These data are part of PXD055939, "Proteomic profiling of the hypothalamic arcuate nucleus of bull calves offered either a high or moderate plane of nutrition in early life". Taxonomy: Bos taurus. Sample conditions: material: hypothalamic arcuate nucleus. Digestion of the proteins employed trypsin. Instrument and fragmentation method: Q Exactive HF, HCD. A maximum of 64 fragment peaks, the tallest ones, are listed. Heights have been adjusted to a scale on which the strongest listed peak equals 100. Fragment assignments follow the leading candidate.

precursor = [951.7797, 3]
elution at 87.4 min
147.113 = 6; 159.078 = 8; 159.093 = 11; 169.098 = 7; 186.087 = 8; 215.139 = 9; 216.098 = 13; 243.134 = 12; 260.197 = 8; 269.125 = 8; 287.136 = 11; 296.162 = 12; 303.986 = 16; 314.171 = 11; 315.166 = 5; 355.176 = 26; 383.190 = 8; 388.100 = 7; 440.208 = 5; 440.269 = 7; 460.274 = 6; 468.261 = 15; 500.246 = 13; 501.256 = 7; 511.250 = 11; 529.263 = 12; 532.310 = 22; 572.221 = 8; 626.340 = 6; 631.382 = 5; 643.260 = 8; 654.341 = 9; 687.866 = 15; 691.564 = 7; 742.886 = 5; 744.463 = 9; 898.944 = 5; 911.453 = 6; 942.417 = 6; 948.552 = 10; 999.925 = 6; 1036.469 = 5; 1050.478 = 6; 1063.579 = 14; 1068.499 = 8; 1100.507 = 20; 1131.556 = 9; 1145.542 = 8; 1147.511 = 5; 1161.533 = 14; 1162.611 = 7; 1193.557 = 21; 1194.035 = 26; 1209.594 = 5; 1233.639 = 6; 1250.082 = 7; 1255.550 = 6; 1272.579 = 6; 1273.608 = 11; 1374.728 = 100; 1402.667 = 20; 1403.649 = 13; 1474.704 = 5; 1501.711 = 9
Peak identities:
| m/z | ion |
|---|---|
| 355.18 | b3 |
| 1193.56 | y22 2+ |
| 1100.51 | y21 2+ |
| 468.26 | b4 |
| 1161.53 | y22-CH4SO 2+ |
| 159.09 | imm W |
| 654.34 | b5 |
| 1131.56 | y10 |
| 1068.50 | y21-CH4SO 2+ |
| 1250.08 | y23 2+ |
| 440.27 | a4 |
| 169.10 | b2 |
| 911.45 | b8 |
| 1036.47 | y19 2+ |
Interpretation: PAWLWGAEM[Oxidation]GANEHGVC[Carbamidomethyl]IANEAINAR, probability 0.90
Molecular formula: C123H185N37O38S2
Theoretical neutral mass: 2852.3123 Da
Cleavages seen: 7 of 25
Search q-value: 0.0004